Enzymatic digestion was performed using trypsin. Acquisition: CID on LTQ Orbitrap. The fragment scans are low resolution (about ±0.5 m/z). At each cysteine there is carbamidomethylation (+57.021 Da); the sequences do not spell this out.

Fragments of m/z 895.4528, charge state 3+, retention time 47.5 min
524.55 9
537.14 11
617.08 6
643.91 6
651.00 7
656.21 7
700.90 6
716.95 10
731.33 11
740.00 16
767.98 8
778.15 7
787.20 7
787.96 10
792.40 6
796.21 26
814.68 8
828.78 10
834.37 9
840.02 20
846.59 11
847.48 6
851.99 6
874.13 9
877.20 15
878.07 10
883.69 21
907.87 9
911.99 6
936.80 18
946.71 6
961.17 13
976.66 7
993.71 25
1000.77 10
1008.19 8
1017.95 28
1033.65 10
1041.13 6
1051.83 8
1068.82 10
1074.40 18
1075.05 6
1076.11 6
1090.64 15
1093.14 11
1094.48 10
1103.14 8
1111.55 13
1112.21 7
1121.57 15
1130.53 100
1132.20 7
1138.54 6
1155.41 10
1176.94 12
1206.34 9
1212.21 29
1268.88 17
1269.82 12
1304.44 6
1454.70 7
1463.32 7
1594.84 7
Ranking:
1. M[Oxidation]IAM[Oxidation]KNATDNAGDLISDLQLIYNK, 0.99
Precursor mass error: +6.3 ppm | Matched intensity: 20% | Cleavages seen: 8 of 23 | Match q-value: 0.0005 | Measured neutral mass: 2683.337 Da | Order not shown by the fragments: I2-A3, M4-A7, T8-L14, D17-Q19, I21-K24
Fragment assignments: 537.14 (y4); 740.00 (b14++); 792.40 (b7); 796.21 (b15++); 840.02 (b16++); 846.59 (y23+++); 1017.95 (b19++); 1074.40 (b20++); 1094.48 (a10 or y20-H2O++); 1176.94 (y21++)